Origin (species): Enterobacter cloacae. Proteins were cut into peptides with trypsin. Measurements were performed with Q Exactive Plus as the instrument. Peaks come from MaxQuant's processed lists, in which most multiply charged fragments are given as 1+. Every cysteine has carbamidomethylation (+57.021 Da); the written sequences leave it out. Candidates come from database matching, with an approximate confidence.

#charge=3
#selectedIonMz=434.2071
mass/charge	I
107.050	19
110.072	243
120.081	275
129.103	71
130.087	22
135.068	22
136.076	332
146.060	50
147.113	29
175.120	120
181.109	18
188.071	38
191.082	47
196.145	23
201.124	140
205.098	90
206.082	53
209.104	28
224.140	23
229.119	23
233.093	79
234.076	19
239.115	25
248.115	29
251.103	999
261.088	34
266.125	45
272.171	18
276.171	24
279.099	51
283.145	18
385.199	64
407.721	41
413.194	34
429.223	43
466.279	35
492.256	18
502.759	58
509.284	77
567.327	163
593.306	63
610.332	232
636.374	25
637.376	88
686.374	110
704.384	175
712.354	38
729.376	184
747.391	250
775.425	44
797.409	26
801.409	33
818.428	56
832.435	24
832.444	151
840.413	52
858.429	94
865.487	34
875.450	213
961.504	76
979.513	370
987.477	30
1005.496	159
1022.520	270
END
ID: DYFGAHTYK(carb)R
ID confidence: probable, 90%
PTMs: carbamylation on K9 | Theoretical neutral mass: 1299.5996 Da | Neutral mass: 1299.599 Da | Order not shown by the fragments: D1-Y2, Y8-K9
What each peak is:
110.072,Imm-H
120.081,Imm-F
136.076,Imm-Y
175.120,y1
181.109,internal AH-CO
205.098,internal FG
209.104,internal AH
239.115,internal HT
251.103,a2
261.088,b2-H2O
266.125,internal GAH
279.099,b2
413.194,internal FGAH
429.223,y7-H2O²⁺
492.256,y3-NH3
502.759,y8-H2O²⁺
509.284,y3
593.306,y4-NH3
610.332,y4
729.376,y5-H2O
747.391,y5
801.409,y6-NH3
818.428,y6
858.429,y7-NH3
875.450,y7
1005.496,y8-NH3
1022.520,y8